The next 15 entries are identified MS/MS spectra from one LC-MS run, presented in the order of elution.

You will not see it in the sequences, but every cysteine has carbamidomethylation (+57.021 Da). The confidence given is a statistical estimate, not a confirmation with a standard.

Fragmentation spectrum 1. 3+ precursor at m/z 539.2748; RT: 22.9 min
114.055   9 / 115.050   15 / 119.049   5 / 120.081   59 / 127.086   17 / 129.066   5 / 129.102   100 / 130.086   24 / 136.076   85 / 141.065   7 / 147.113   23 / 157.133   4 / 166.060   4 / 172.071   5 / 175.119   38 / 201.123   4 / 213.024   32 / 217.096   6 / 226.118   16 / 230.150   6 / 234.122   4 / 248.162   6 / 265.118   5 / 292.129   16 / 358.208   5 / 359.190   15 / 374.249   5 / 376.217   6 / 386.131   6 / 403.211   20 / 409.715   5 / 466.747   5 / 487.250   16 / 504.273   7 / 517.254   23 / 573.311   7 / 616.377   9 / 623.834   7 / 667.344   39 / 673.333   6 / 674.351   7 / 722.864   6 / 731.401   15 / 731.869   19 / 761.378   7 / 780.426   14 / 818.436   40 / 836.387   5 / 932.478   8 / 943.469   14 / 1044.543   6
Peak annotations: {"147.113": "y1 +K", "248.162": "y2 +T", "376.217": "y3 +Q", "504.273": "y4 +Q", "667.344": "y5 +Y", "780.426": "y6 +L", "1044.543": "y8 +TY", "722.864": "y12^2", "115.050": "b2 +GG", "172.071": "b3 +G", "673.333": "b8", "836.387": "b9 +Y", "129.102": "y1-18", "130.086": "y1-17", "230.150": "y2-18", "358.208": "y3-18", "359.190": "y3-17", "487.250": "y4-17", "136.076": "immonium Y"}
Candidate sequences:
* GGGSANKTYLYQQTK - very high
Modified residues: none; Calculated mass: 1614.8002 Da; Matched intensity: 47%; Bonds covered: 10 of 14; Observed mass: 1614.803 Da

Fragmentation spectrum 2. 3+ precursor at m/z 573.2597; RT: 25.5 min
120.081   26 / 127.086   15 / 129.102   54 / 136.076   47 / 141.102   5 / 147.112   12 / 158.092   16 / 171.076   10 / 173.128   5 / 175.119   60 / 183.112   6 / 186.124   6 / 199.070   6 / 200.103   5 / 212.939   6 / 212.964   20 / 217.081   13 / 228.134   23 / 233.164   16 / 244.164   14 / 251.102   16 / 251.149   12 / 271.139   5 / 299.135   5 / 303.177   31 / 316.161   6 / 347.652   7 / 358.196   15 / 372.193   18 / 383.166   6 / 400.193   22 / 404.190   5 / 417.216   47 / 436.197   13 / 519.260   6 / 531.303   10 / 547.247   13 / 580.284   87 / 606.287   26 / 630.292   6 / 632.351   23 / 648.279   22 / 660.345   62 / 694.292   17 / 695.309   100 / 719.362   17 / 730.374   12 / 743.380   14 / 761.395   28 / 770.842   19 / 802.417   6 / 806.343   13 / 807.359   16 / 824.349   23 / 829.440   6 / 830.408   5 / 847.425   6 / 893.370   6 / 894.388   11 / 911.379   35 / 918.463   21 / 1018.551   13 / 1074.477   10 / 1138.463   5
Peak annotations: {"175.119": "y1 +R", "303.177": "y3 +GA", "417.216": "y4 +N", "580.284": "y5 +Y", "695.309": "y6 +D", "824.349": "y7 +E", "911.379": "y8 +S", "531.303": "b5", "660.345": "b6 +E", "404.190": "b7^2 +M[Oxidation]", "1138.463": "b10 +SED", "158.092": "y1-17", "400.193": "y4-17", "806.343": "y7-18", "893.370": "y8-18", "743.380": "b7-64", "830.408": "b8-64", "1074.477": "b10-64", "233.164": "a2", "632.351": "a6", "199.070": "internal-SE-18", "217.081": "internal-SE", "120.081": "immonium F", "136.076": "immonium Y"}
Candidate sequences:
* IFRGGEM[Oxidation]SEDYNGAR - very high
Modified residues: oxidation on M7; Calculated mass: 1716.7526 Da; Matched intensity: 56%; Bonds covered: 9 of 14; Species: Dreissena polymorpha; Observed mass: 1716.757 Da

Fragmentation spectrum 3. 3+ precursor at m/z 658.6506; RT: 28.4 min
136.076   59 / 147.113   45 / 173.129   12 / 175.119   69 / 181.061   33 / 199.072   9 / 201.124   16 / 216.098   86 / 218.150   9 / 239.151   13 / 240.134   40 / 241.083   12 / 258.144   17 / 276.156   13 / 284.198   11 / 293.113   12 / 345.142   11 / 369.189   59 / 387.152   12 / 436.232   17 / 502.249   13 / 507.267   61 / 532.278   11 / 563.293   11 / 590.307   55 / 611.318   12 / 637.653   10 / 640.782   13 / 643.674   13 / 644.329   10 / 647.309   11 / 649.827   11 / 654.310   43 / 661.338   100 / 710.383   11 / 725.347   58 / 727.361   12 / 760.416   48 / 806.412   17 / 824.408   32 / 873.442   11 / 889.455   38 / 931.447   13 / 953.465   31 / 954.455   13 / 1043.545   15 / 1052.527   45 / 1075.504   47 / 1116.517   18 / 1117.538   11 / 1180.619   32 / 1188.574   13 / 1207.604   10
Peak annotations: {"175.119": "y1 +R", "436.232": "y3 +NF", "507.267": "y4 +A", "654.310": "y5 +M[Oxidation]", "725.347": "y6 +A", "824.408": "y7 +V", "953.465": "y8 +E", "1116.517": "y9 +Y", "216.098": "b2 +SQ", "345.142": "b3 +E", "590.307": "y5-64", "760.416": "y7-64", "889.455": "y8-64", "1180.619": "y10-64", "806.412": "y13-18^2", "199.072": "b2-17", "502.249": "b8-18^2", "387.152": "internal-QEE", "136.076": "immonium Y"}
Candidate sequences:
* SQEEQKKYEVAM[Oxidation]ANFR - very high
Modified residues: oxidation on M12; Calculated mass: 1972.9313 Da; Matched intensity: 50%; Bonds covered: 10 of 15; Observed mass: 1972.930 Da

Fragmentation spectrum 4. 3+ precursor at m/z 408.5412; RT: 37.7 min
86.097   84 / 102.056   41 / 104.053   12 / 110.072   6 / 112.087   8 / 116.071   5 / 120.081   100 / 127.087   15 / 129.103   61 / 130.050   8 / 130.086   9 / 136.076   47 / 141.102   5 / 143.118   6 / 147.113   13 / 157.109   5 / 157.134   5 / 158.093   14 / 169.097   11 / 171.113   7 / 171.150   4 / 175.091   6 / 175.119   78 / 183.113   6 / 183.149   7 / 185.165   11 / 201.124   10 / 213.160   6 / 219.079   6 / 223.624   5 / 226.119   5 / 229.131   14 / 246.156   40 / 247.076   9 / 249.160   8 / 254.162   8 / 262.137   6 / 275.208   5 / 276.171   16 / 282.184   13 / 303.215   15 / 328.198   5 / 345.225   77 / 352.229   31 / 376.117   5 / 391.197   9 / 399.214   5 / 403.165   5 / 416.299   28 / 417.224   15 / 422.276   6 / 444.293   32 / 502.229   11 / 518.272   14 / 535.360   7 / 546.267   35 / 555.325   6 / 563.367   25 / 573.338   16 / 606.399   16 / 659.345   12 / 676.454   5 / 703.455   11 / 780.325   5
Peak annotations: {"175.119": "y1 +R", "246.156": "y2 +A", "345.225": "y3 +V", "444.293": "y4 +V", "573.338": "y5 +E", "276.171": "b2 +FK", "391.197": "b3 +D", "780.325": "b6 +MEE", "157.109": "y1-18", "158.093": "y1-17", "229.131": "y2-17", "328.198": "y3-17", "555.325": "y5-18", "376.117": "internal-DME", "102.056": "immonium E", "104.053": "immonium M", "112.087": "immonium R-17", "120.081": "immonium F"}
Candidate sequences:
* FKDMEEVVAR - very high
Modified residues: none; Calculated mass: 1222.6016 Da; Matched intensity: 43%; Bonds covered: 7 of 9; Species: Dreissena polymorpha; Observed mass: 1222.602 Da

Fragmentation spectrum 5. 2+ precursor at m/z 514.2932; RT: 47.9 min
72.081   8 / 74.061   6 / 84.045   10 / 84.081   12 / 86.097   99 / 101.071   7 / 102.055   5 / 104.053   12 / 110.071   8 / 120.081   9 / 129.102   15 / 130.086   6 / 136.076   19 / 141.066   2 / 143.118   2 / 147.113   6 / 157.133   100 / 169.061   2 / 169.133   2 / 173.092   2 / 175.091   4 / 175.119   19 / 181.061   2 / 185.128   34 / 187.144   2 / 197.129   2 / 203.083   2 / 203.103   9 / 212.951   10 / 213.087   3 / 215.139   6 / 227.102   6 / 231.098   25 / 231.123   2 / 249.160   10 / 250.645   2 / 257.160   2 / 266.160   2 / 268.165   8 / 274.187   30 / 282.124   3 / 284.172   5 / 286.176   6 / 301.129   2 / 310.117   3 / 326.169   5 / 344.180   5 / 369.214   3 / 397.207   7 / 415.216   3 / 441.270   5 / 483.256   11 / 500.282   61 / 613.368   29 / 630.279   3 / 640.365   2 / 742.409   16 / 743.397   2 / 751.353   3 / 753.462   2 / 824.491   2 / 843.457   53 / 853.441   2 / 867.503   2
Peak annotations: {"175.119": "y1 +R", "274.187": "y2 +V", "500.282": "y4 +PE", "250.645": "y4^2", "613.368": "y5 +I", "742.409": "y6 +E", "843.457": "y7 +T", "185.128": "b2 +AI", "286.176": "b3 +T", "415.216": "b4 +E", "257.160": "y2-17", "483.256": "y4-17", "268.165": "b3-18", "397.207": "b4-18", "157.133": "a2", "187.144": "internal-IT-28", "197.129": "internal-IT-18", "203.103": "internal-TE-28", "213.087": "internal-TE-18", "215.139": "internal-IT", "227.102": "internal-PE", "231.098": "internal-TE", "326.169": "internal-PEV", "344.180": "internal-ITE", "72.081": "immonium V", "74.061": "immonium T", "84.045": "immonium E-18", "86.097": "immonium L/I", "102.055": "immonium E"}
Candidate sequences:
* AITEIPEVR - very high
Modified residues: none; Calculated mass: 1026.5710 Da; Matched intensity: 77%; Bonds covered: 6 of 8; Species: Dreissena polymorpha; Observed mass: 1026.572 Da

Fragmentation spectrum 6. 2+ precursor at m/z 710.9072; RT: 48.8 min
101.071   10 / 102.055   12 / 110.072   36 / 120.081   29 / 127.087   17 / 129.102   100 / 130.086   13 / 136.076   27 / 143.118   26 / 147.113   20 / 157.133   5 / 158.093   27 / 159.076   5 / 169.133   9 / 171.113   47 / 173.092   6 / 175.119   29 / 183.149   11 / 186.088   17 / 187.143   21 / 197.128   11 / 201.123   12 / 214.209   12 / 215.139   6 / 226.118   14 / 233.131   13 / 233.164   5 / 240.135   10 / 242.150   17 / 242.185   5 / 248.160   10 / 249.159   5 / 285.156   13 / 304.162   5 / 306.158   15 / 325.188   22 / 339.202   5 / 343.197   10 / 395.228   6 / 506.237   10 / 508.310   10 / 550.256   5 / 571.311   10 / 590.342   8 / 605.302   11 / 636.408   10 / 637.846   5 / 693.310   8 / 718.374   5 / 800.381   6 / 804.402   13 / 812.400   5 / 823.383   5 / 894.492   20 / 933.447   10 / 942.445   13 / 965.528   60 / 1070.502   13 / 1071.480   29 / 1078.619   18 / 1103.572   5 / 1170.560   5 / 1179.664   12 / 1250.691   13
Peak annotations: {"147.113": "y1 +K", "248.160": "y2 +T", "395.228": "y3 +F", "508.310": "y4 +L", "636.408": "y5 +K", "894.492": "y7 +EE", "965.528": "y8 +A", "1078.619": "y9 +I", "1179.664": "y10 +T", "1250.691": "y11 +A", "171.113": "b2 +VA", "242.150": "b3 +A", "343.197": "b4 +T", "637.846": "b12^2", "129.102": "y1-18", "130.086": "y1-17", "325.188": "b4-18", "143.118": "a2", "102.055": "immonium E", "120.081": "immonium F"}
Candidate sequences:
* VAATIAEEKLFTK - very high
Modified residues: none; Calculated mass: 1419.7973 Da; Matched intensity: 47%; Bonds covered: 10 of 12; Species: Dreissena polymorpha; Observed mass: 1419.800 Da

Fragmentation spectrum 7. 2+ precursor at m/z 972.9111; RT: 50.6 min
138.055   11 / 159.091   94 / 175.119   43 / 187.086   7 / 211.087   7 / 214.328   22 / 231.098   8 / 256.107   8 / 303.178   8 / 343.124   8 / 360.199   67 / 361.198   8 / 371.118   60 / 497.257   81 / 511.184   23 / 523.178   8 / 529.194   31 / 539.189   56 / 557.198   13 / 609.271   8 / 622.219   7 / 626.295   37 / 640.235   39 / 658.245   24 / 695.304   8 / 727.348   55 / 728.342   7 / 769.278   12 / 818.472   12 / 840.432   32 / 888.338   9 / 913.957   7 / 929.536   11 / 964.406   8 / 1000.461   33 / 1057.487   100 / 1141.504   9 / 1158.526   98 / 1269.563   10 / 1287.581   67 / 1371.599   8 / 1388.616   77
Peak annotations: {"175.119": "y1 +R", "303.178": "y2 +Q", "360.199": "y3 +G", "497.257": "y4 +H", "626.295": "y5 +E", "727.348": "y6 +T", "840.432": "y7 +L", "1000.461": "y8 +C", "1057.487": "y9 +G", "1158.526": "y10 +T", "1287.581": "y11 +E", "1388.616": "y12 +T", "371.118": "b4", "557.198": "b5 +W", "658.245": "b6 +T", "888.338": "b8 +ET", "609.271": "y5-17", "1141.504": "y10-17", "1269.563": "y11-18", "1371.599": "y12-17", "539.189": "b5-18", "640.235": "b6-18", "769.278": "b7-18", "343.124": "a4", "964.406": "precursor-17^2", "231.098": "internal-TE", "159.091": "immonium W"}
Candidate sequences:
* [Gln->pyro-Glu]-QGDSWTETGCLTEHGQR - very high
Modified residues: cyclisation to pyroglutamate on the N-terminus; Calculated mass: 1943.8068 Da; Matched intensity: 86%; Bonds covered: 13 of 16; Species: Dreissena polymorpha; Observed mass: 1943.808 Da

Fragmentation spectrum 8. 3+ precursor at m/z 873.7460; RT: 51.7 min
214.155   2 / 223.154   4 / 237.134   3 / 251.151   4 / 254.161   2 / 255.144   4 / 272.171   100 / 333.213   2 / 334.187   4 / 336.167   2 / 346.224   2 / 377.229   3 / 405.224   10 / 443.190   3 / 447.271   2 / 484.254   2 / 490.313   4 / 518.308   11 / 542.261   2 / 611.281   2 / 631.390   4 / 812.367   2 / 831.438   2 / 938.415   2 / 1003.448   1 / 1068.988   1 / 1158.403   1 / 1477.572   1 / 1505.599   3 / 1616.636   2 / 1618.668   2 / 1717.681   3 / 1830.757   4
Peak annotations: {"272.171": "y2 +PR", "484.254": "y4 +PD", "831.438": "y7 +SFI", "542.261": "y9^2 +HD", "1830.757": "y16", "405.224": "b4", "518.308": "b5 +I", "631.390": "b6 +I", "938.415": "b18^2", "254.161": "y2-18", "255.144": "y2-17", "377.229": "a4", "490.313": "a5", "223.154": "internal-HI-28", "237.134": "internal-VH", "251.151": "internal-HI", "334.187": "internal-PVH", "447.271": "internal-PVHI"}
Candidate sequences:
* APVHIITGSAGCQEDHDSFIPDPR - high
Modified residues: only the fixed ones; Calculated mass: 2618.2183 Da; Matched intensity: 85%; Bonds covered: 9 of 23; Species: Dreissena polymorpha; Observed mass: 2618.216 Da

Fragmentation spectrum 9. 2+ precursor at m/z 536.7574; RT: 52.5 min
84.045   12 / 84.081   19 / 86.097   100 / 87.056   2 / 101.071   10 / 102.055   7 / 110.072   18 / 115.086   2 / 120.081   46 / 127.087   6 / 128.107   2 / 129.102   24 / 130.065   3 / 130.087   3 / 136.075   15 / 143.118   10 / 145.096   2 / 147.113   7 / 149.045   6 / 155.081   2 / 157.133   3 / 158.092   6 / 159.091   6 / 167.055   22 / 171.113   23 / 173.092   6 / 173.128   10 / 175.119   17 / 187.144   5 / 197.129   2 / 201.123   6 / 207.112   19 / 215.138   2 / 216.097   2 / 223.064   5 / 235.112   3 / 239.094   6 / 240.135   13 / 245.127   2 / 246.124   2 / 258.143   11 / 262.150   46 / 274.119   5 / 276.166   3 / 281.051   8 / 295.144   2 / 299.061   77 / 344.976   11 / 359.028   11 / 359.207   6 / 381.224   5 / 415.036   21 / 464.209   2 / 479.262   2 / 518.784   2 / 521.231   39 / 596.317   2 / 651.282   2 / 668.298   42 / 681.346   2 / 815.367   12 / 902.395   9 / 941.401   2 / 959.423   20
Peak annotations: {"175.119": "y1 +R", "262.150": "y2 +S", "464.209": "y4 +SD", "521.231": "y5 +G", "668.298": "y6 +F", "815.367": "y7 +F", "902.395": "y8 +S", "959.423": "y9 +G", "171.113": "b2 +LG", "258.143": "b3 +S", "158.092": "y1-17", "245.127": "y2-17", "941.401": "y9-18", "240.135": "b3-18", "143.118": "a2", "295.144": "internal-FF", "86.097": "immonium L/I", "120.081": "immonium F"}
Candidate sequences:
* LGSFFGSDSR - very high
Modified residues: none; Calculated mass: 1071.4985 Da; Matched intensity: 50%; Bonds covered: 8 of 9; Species: Dreissena polymorpha; Observed mass: 1071.500 Da

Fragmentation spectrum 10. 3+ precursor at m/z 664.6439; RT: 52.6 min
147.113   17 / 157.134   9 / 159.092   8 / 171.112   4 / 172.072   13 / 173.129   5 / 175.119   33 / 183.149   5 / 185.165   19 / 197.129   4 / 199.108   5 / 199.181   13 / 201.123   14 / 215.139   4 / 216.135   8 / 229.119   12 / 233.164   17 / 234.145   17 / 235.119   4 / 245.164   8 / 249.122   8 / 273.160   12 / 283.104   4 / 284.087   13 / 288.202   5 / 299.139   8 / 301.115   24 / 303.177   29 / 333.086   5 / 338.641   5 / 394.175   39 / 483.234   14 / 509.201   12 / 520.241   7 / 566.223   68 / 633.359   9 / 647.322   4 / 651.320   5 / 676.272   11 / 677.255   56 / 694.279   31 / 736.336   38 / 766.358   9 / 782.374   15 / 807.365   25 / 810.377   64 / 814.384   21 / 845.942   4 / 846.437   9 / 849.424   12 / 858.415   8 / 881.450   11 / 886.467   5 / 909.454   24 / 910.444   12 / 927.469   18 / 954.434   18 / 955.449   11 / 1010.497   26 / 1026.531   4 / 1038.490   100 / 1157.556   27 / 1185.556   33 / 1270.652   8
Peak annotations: {"147.113": "y1 +K", "234.145": "y2 +S", "394.175": "y3 +C", "509.201": "y4 +D", "566.223": "y5 +G", "694.279": "y6 +Q", "807.365": "y7 +L", "954.434": "y8 +F", "483.234": "b3 +YYR", "810.377": "b6 +PTE", "1038.490": "b8 +VE", "1185.556": "b9 +F", "216.135": "y2-18", "676.272": "y6-18", "677.255": "y6-17", "338.641": "y6-18^2", "299.139": "a2", "1010.497": "a8", "1157.556": "a9", "171.112": "internal-PT-28", "199.108": "internal-PT", "201.123": "internal-EV-28", "229.119": "internal-EV", "301.115": "internal-QGD", "333.086": "internal-GDC"}
Candidate sequences:
* YYRPTEVEFLQGDCSK - very high
Modified residues: only the fixed ones; Calculated mass: 1990.9095 Da; Matched intensity: 59%; Bonds covered: 10 of 15; Species: Dreissena polymorpha; Observed mass: 1990.910 Da

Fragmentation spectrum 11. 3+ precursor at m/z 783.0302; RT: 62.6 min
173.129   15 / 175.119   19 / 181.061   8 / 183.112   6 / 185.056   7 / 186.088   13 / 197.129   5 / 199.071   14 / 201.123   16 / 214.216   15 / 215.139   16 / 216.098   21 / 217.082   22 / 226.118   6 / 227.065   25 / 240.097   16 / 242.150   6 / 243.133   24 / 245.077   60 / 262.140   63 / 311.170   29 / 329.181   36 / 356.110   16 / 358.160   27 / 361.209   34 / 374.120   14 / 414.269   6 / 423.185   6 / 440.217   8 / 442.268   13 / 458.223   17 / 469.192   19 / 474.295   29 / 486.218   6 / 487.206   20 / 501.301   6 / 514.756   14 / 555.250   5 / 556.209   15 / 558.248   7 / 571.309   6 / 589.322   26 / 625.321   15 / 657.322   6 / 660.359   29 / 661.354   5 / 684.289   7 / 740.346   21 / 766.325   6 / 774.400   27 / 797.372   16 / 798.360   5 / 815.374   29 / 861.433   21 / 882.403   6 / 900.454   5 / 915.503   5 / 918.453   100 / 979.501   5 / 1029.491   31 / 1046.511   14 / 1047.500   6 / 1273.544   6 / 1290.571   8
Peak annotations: {"262.140": "y2 +DK", "361.209": "y3 +V", "474.295": "y4 +L", "589.322": "y5 +D", "660.359": "y6 +A", "774.400": "y7 +N", "861.433": "y8 +S", "918.453": "y9 +G", "1046.511": "y10 +Q", "1290.571": "y12 +DE", "201.123": "b2 +IS", "329.181": "b3 +Q", "442.268": "b4 +L", "571.309": "b5 +E", "815.374": "b7 +DE", "900.454": "y9-18", "1029.491": "y10-17", "514.756": "y10-18^2", "1273.544": "y12-17", "183.112": "b2-18", "311.170": "b3-18", "797.372": "b7-18", "798.360": "b7-17", "173.129": "a2", "414.269": "a4", "186.088": "internal-QG", "215.139": "internal-LE-28", "216.098": "internal-SQ", "217.082": "internal-ED-28", "227.065": "internal-ED-18", "242.150": "internal-QL", "243.133": "internal-LE", "245.077": "internal-ED", "356.110": "internal-EDE-18", "358.160": "internal-LED", "374.120": "internal-EDE", "458.223": "internal-SQLE", "486.218": "internal-QLED", "487.206": "internal-LEDE"}
Candidate sequences:
* ISQLEDELEDEQGSNADLVDK - very high
Modified residues: none; Calculated mass: 2346.0711 Da; Matched intensity: 79%; Bonds covered: 15 of 20; Species: Dreissena polymorpha; Observed mass: 2346.069 Da

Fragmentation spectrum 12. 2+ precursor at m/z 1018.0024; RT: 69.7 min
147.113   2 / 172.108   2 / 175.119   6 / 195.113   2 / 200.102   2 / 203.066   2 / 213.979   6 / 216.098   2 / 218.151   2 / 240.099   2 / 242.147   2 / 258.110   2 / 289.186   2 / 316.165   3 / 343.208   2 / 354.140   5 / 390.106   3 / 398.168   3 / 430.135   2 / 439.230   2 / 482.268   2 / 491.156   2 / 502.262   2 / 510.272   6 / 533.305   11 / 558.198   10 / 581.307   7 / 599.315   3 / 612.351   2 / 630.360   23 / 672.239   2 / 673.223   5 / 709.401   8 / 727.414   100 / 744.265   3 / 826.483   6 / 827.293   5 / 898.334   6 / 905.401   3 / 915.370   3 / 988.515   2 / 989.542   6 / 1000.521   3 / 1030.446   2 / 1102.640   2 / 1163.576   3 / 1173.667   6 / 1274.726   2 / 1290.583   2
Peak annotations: {"147.113": "y1 +K", "218.151": "y2 +A", "289.186": "y3 +A", "533.305": "y5 +PF", "630.360": "y6 +P", "727.414": "y7 +P", "826.483": "y8 +V", "989.542": "y9 +Y", "1102.640": "y10 +I", "1173.667": "y11 +A", "1274.726": "y12 +T", "200.102": "b2 +QA", "398.168": "b4-17", "558.198": "b5-17", "672.239": "b6-18", "673.223": "b6-17", "744.265": "b7-17", "915.370": "b9-18", "1290.583": "b12-18", "172.108": "a2", "195.113": "internal-PP", "216.098": "internal-TN", "316.165": "internal-PFA", "390.106": "internal-NCD", "491.156": "internal-TNCD", "510.272": "internal-PPPFA", "581.307": "internal-PPPFAA"}
Candidate sequences:
* QATNCDATAIYVPPPFAAK - very high
Modified residues: only the fixed ones; Calculated mass: 2033.9881 Da; Matched intensity: 76%; Bonds covered: 12 of 18; Species: Dreissena polymorpha; Observed mass: 2033.990 Da

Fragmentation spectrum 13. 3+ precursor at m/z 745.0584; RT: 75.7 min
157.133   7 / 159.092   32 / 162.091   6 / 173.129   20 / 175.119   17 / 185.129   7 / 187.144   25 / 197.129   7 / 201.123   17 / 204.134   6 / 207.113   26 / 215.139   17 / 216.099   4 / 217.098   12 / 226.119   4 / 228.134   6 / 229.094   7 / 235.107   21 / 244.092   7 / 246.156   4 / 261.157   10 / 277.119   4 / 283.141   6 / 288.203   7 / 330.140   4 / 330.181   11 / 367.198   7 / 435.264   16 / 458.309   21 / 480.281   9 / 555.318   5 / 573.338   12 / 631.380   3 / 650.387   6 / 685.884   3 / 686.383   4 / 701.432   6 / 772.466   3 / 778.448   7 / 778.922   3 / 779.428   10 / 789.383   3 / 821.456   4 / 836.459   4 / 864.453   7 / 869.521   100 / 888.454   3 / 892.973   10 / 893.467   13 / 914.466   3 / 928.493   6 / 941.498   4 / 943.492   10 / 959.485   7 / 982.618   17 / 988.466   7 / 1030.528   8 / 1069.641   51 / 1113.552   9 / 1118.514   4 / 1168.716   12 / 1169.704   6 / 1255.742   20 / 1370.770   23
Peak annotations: {"175.119": "y1 +R", "246.156": "y2 +A", "458.309": "y4 +LV", "573.338": "y5 +D", "701.432": "y6 +K", "772.466": "y7 +A", "869.521": "y8 +P", "435.264": "y8^2", "982.618": "y9 +L", "1069.641": "y10 +S", "1168.716": "y11 +V", "1255.742": "y12 +S", "1370.770": "y13 +D", "685.884": "y13^2", "778.922": "y14^2 +W", "864.453": "y16^2 +GN", "892.973": "y17^2 +G", "943.492": "y18^2 +T", "235.107": "b2 +FS", "555.318": "y5-18", "217.098": "b2-18", "330.181": "b3-18", "207.113": "a2", "173.129": "internal-SL-28", "187.144": "internal-LT-28", "197.129": "internal-LT-18", "201.123": "internal-SL", "215.139": "internal-LT", "216.099": "internal-TGG", "229.094": "internal-GGN", "330.140": "internal-TGGN", "159.092": "immonium W", "686.383": "y13^2 isotope", "893.467": "y17^2 isotope"}
Candidate sequences:
* FSLTGGNWDSVSLPAKDLVAR - very high
Modified residues: none; Calculated mass: 2232.1539 Da; Matched intensity: 75%; Bonds covered: 17 of 20; Species: Dreissena polymorpha; Observed mass: 2232.153 Da

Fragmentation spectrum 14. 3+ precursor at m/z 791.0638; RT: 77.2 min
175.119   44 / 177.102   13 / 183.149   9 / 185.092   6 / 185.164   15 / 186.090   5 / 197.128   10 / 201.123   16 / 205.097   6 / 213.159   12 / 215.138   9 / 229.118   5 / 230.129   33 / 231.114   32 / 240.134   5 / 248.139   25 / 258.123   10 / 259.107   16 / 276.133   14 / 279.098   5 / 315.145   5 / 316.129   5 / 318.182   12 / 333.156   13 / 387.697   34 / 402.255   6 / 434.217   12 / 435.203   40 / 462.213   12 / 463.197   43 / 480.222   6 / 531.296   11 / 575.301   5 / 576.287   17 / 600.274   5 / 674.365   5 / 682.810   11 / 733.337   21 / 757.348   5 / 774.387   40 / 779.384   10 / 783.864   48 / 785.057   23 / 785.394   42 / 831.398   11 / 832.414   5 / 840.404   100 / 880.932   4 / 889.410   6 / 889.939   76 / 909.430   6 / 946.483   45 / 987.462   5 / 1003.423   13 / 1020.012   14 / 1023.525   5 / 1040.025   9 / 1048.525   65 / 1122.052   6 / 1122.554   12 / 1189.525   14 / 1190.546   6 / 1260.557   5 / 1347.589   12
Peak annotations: {"175.119": "y1 +R", "402.255": "y3 +AR", "531.296": "y4 +E", "774.387": "y6 +NE", "387.697": "y6^2", "889.410": "y7 +D", "1190.546": "y10 +GIM", "682.810": "y12^2 +SS", "733.337": "y13^2 +T", "783.864": "y14^2 +T", "840.404": "y15^2 +L", "889.939": "y16^2 +V", "946.483": "y17^2 +L", "1020.012": "y18^2 +F", "1048.525": "y19^2 +G", "1122.052": "y20^2 +F", "276.133": "b2 +QF", "333.156": "b3 +G", "480.222": "b4 +F", "757.348": "y6-17", "1003.423": "y8-17", "1260.557": "y11-17", "1347.589": "y12-17", "831.398": "y15-18^2", "880.932": "y16-18^2", "1040.025": "y19-17^2", "258.123": "b2-18", "259.107": "b2-17", "315.145": "b3-18", "316.129": "b3-17", "462.213": "b4-18", "463.197": "b4-17", "575.301": "b5-18", "576.287": "b5-17", "674.365": "b6-18", "248.139": "a2", "785.057": "precursor-18^3", "785.394": "precursor-17^3", "177.102": "internal-FG-28", "185.164": "internal-LV-28", "197.128": "internal-LT-18", "205.097": "internal-FG", "213.159": "internal-LV", "215.138": "internal-LT", "318.182": "internal-GFL", "1122.554": "y20^2 isotope"}
Candidate sequences:
* QFGFLVLTTSSGIMDNEEARR - very high
Modified residues: none; Calculated mass: 2370.1638 Da; Matched intensity: 81%; Bonds covered: 15 of 20; Species: Dreissena polymorpha; Observed mass: 2370.170 Da

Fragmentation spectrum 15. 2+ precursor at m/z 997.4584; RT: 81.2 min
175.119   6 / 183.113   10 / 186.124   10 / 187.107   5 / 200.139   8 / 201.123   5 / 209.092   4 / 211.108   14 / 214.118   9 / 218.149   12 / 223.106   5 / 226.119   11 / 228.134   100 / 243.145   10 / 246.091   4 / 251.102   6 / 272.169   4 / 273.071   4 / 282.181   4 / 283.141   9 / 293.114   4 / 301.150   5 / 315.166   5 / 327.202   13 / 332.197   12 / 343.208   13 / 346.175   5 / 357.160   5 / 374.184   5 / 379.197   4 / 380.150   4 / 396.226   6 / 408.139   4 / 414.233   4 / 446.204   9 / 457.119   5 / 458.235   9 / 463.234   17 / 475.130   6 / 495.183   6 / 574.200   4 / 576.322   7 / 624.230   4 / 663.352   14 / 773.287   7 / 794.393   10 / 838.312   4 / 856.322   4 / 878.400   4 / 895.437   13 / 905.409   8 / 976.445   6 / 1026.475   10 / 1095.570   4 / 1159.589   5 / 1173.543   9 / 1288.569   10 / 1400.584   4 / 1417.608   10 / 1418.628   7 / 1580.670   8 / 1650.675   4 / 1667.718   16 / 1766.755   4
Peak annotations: {"218.149": "y2 +KA", "332.197": "y3 +N", "463.234": "y4 +M", "576.322": "y5 +I", "663.352": "y6 +S", "794.393": "y7 +M", "895.437": "y8 +T", "1026.475": "y9 +M", "1173.543": "y10 +F", "1288.569": "y11 +D", "1417.608": "y12 +E", "1580.670": "y13 +Y", "1667.718": "y14 +S", "1766.755": "y15 +V", "228.134": "b2 +IN", "327.202": "b3 +V", "414.233": "b4 +S", "201.123": "y2-17", "315.166": "y3-17", "446.204": "y4-17", "878.400": "y8-17", "1650.675": "y14-17", "211.108": "b2-17", "396.226": "b4-18", "1400.584": "b12-18", "200.139": "a2", "186.124": "internal-NV-28", "187.107": "internal-VS", "214.118": "internal-NV", "223.106": "internal-SY-28", "243.145": "internal-NK", "246.091": "internal-MN", "251.102": "internal-SY", "283.141": "internal-NVS-18", "293.114": "internal-YE", "301.150": "internal-NVS", "374.184": "internal-MNK", "408.139": "internal-YED"}
Candidate sequences:
* INVSYEDFMTMSIMNKA - very high
Modified residues: none; Calculated mass: 1992.8995 Da; Matched intensity: 73%; Bonds covered: 14 of 16; Species: Dreissena polymorpha; Observed mass: 1992.902 Da

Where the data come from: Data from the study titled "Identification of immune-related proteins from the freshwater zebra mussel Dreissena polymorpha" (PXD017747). Species sampled: Dreissena polymorpha. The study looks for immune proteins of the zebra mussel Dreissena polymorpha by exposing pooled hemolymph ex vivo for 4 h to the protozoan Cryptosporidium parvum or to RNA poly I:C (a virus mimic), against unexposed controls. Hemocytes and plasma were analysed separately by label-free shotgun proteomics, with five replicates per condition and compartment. The proteins underwent trypsin digestion. Instrument used: Q Exactive HF.